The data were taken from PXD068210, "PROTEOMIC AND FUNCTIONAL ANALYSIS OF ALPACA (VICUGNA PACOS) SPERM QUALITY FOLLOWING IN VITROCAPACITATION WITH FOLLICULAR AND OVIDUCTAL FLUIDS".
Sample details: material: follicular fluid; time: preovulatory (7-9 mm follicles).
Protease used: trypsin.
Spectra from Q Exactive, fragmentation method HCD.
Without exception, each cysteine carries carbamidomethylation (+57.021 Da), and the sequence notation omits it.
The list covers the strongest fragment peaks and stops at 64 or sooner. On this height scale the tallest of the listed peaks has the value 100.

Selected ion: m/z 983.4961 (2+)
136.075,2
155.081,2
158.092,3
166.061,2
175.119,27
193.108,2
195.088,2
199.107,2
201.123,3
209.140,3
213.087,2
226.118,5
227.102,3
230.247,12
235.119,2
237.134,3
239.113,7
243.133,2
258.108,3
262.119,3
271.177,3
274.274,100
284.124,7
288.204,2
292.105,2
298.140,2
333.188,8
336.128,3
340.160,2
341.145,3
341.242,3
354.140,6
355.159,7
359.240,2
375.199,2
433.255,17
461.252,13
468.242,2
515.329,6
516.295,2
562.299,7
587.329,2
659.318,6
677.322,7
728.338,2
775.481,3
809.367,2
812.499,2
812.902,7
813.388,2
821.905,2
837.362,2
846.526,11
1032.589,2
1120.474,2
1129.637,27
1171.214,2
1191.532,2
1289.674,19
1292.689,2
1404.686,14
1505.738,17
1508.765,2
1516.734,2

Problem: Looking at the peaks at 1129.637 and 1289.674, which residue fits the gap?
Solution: They sit 160.037 apart, and that matches cysteine (C) with carbamidomethylation (residue mass 160.031).

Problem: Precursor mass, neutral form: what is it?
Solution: 1964.978 Da; that is (m/z − 1.00728) times 2.

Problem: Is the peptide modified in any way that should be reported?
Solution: Yes, the peptide carries cyclisation to pyroglutamate on the N-terminus.

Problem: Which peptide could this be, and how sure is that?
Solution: {"[Gln->pyro-Glu]-QLVHTDCPGEALFNLLR": "99%"}

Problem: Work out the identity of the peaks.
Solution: 175.119 -> y1; 288.204 -> y2; 515.329 -> y4; 775.481 -> y6; 846.526 -> y7; 1032.589 -> y9; 1129.637 -> y10; 1289.674 -> y11; 1404.686 -> y12; 1505.738 -> y13; 821.905 -> y14++; 461.252 -> b4; 562.299 -> b5; 677.322 -> b6; 837.362 -> b7; 1120.474 -> b10; 1191.532 -> b11; 158.092 -> y1-NH3; 271.177 -> y2-NH3; 812.902 -> y14-H2O++; 813.388 -> y14-NH3++; 659.318 -> b6-H2O; 433.255 -> a4; 809.367 -> a7; 155.081 -> PG internal; 209.140 -> VH-CO internal; 237.134 -> VH internal; 239.113 -> HT internal; 258.108 -> GEA internal; 262.119 -> FN internal; 284.124 -> PGE internal; 336.128 -> HTD-H2O internal; 354.140 -> HTD internal; 355.159 -> PGEA internal; 468.242 -> PGEAL internal

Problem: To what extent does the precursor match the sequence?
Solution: m/z (calc) = 983.4962; error = -0.1 ppm.